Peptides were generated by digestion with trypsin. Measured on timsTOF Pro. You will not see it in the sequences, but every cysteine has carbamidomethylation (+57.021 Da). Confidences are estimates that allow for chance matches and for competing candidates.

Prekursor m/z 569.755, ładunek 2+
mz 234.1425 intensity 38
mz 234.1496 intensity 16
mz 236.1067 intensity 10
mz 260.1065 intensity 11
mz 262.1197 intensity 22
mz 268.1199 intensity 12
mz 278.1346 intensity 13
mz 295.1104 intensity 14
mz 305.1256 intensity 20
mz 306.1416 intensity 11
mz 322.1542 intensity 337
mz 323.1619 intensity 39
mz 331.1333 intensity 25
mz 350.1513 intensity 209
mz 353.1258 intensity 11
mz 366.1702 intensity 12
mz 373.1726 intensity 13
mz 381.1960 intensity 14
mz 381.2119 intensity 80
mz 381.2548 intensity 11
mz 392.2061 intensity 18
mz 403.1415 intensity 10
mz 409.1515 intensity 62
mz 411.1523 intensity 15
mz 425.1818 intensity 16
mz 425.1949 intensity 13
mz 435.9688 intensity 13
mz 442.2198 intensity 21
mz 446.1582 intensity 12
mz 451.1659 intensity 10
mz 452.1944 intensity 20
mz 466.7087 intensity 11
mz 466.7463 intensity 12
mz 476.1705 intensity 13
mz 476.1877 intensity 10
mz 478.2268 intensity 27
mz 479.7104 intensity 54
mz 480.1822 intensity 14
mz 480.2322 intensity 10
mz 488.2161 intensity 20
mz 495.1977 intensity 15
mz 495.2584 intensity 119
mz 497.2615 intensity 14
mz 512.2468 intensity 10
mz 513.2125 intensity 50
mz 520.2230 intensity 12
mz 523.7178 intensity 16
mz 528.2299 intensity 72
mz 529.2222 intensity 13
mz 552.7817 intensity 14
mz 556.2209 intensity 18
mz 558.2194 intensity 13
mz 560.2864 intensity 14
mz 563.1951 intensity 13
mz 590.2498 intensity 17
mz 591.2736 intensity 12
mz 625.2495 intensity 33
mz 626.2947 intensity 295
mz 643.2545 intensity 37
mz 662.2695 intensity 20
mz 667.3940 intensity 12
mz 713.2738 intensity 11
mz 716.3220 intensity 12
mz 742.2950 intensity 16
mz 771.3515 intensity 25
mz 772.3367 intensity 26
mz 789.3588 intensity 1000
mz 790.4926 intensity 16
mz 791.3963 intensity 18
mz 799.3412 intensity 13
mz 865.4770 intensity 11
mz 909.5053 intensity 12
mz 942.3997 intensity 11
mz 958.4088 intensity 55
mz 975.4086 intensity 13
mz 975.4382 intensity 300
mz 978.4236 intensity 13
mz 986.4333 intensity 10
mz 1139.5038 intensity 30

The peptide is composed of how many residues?
Number of residues: 8.

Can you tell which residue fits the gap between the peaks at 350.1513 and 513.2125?
The spacing of 163.0612 matches tyrosine (Y), whose residue mass is 163.0633.

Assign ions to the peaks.
ion	m/z
y2 +SK	234.1425
y3 +F	381.2119
y4 +N	495.2584
y5 +M	626.2947
y6 +Y	789.3588
y7 +W	975.4382
y7 2+	488.2161
b2 +YW	350.1513
b3 +Y	513.2125
y4-NH3	478.2268
y6-H2O	771.3515
y6-NH3	772.3367
y7-NH3	958.4088
y7-NH3 2+	479.7104
b3-H2O	495.1977
a2	322.1542
internal-NF	262.1197
internal-YM	295.1104
internal-YMN	409.1515
internal-YMNF	556.2209

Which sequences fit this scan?
YWYMNFSK
Confidence: confident, 99%
Runners-up: none close

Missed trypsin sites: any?
None.

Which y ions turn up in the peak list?
y2, y3, y4, y5, y6 and y7.

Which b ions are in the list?
b2 and b3.

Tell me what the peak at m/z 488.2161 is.
Ion y7 2+ is the peak at m/z 488.2161: the last 7 residues (WYMNFSK), charge 2+.